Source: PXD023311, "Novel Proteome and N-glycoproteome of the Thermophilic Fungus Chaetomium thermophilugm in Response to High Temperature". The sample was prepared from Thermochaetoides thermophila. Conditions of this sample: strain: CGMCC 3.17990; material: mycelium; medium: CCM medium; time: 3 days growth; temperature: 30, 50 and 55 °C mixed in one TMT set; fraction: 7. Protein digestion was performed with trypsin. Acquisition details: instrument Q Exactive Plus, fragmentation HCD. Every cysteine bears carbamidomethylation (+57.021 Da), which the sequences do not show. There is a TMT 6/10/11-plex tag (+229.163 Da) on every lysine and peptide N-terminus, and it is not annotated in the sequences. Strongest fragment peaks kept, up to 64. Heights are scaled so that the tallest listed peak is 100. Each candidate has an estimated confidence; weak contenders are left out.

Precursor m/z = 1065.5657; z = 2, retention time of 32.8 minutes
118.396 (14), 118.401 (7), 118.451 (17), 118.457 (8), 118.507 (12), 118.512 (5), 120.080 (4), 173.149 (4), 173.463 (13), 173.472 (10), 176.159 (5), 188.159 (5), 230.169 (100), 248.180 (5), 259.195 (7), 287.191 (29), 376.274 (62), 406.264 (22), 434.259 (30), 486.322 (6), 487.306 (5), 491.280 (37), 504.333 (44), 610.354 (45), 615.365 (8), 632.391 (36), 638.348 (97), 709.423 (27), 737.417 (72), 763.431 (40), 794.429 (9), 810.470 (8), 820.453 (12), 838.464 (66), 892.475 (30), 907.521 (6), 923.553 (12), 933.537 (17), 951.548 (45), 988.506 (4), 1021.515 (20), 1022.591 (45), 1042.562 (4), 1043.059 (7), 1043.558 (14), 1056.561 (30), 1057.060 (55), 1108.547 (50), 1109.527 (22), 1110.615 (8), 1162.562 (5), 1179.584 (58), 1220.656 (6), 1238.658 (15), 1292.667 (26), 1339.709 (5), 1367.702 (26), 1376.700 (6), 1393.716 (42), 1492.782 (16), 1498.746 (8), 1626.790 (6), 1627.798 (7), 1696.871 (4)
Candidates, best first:
* GFGFVTLASEEMQQK [99%]
Error: -3.0 ppm; Intensity explained: 88%; Bonds covered: 14 of 14; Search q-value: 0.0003; Taxon: Chaetomium thermophilum
Labelled peaks: 120.080: imm F; 230.169: tag ion; 259.195: a_1; 287.191: b_1; 376.274: y_1; 406.264: a_2; 434.259: b_2; 486.322: y_2-H2O; 487.306: y_2-NH3; 491.280: b_3; 504.333: y_2; 610.354: a_4; 615.365: y_3-NH3; 632.391: y_3; 638.348: b_4; 709.423: a_5; 737.417: b_5; 763.431: y_4; 810.470: a_6; 820.453: b_6-H2O; 838.464: b_6; 892.475: y_5; 923.553: a_7; 933.537: b_7-H2O; 951.548: b_7; 1021.515: y_6; 1022.591: b_8; 1056.561: precursor-H2O(2+); 1057.060: precursor-NH3(2+); 1108.547: y_7; 1162.562: y_8-NH3; 1179.584: y_8; 1220.656: b_10-H2O; 1238.658: b_10; 1292.667: y_9; 1339.709: a_11; 1367.702: b_11; 1376.700: y_10-NH3; 1393.716: y_10; 1492.782: y_11; 1498.746: b_12; 1626.790: b_13; 1627.798: b_13 M+1; 1696.871: y_13